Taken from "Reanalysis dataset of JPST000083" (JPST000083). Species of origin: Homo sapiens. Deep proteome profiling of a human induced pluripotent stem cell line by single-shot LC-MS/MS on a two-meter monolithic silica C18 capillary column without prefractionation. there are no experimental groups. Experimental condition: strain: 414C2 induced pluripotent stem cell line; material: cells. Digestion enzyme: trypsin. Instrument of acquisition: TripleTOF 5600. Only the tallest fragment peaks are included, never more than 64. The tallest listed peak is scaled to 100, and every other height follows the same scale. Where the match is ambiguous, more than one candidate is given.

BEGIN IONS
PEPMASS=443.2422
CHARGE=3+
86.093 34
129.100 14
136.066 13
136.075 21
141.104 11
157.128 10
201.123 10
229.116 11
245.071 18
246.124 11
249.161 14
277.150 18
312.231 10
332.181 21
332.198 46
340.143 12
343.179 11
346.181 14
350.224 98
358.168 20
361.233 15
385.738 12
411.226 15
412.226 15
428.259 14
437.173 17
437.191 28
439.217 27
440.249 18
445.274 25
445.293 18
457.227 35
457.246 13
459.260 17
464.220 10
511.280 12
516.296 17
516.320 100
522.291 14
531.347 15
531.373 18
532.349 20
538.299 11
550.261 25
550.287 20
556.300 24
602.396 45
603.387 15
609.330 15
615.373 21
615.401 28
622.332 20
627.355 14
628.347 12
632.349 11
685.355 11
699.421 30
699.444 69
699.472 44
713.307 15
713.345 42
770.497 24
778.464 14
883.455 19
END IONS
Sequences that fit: {"LYC(+57.02)IYVAIGQK": "almost certain, 99%"}
PTMs: carbamidomethylation on C3
Molecular formula: C62H98N14O16S
Share of listed intensity explained: 27%
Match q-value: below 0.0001
From protein: ATP synthase F(1) complex subunit alpha, mitochondrial (ATP5F1A, P25705)
Location: 242-252
Organism: Homo sapiens
Order not shown by the fragments: L1-Y2, G9-K11
Assignments: 136.075 [Y immonium]; 249.161 [a2]; 277.150 [b2]; 332.198 [y3]; 428.259 [y4-NH3]; 437.191 [b3]; 445.274 [y4]; 516.320 [y5]; 550.261 [b4]; 615.373 [y6]; 713.345 [b5]; 778.464 [y7]; 883.455 [b7]